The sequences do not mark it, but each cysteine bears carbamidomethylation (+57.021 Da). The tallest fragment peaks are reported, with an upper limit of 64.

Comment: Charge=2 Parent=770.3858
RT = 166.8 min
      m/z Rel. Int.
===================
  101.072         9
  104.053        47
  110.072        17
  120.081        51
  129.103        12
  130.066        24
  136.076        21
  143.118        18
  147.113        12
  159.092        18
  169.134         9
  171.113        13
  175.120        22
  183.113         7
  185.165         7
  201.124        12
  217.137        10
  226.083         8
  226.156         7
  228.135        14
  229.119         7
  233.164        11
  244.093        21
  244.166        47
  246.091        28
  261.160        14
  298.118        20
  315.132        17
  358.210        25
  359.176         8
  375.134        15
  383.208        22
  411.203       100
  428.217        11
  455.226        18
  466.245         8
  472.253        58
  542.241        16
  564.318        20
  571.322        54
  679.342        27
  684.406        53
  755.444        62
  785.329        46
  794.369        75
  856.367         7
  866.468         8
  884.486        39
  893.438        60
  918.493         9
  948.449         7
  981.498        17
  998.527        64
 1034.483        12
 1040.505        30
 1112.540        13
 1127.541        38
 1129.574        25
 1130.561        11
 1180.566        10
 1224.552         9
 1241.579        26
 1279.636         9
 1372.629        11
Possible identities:
* (-17.03)-QWLMNEALVNNPK	99%
Modifications: cyclisation to pyroglutamate on the N-terminus
Elemental formula: C69H106N18O20S
Calculated monoisotopic mass: 1538.7551 Da
Intensity explained: 59%
Cleavages seen: 11 of 12
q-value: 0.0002
Source protein: Transcription initiation factor IIE subunit beta (GTF2E2, Q5ZIE1)
Ions assigned:
- 101.072: imm(Q)
- 104.053: imm(M)
- 129.103: y1-H2O
- 147.113: y1
- 159.092: imm(W)
- 226.083: internal NE-H2O
- 226.156: y2-H2O
- 244.093: internal NE
- 244.166: y2
- 246.091: internal MN
- 298.118: b2
- 315.132: internal NEA
- 358.210: y3
- 359.176: internal LMN
- 375.134: internal MNE
- 383.208: a3
- 411.203: b3
- 428.217: internal NEAL
- 455.226: y4-NH3
- 472.253: y4
- 542.241: b4
- 571.322: y5
- 684.406: y6
- 755.444: y7
- 785.329: b6
- 856.367: b7
- 866.468: y8-H2O
- 884.486: y8
- 981.498: y9-NH3
- 998.527: y9
- 1112.540: y10-NH3
- 1129.574: y10

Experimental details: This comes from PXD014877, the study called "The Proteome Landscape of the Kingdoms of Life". Recorded for this sample: organism: Gallus gallus; fraction: high-pH fraction 7. Digestion enzyme: trypsin. Acquisition details: instrument Q Exactive, fragmentation HCD.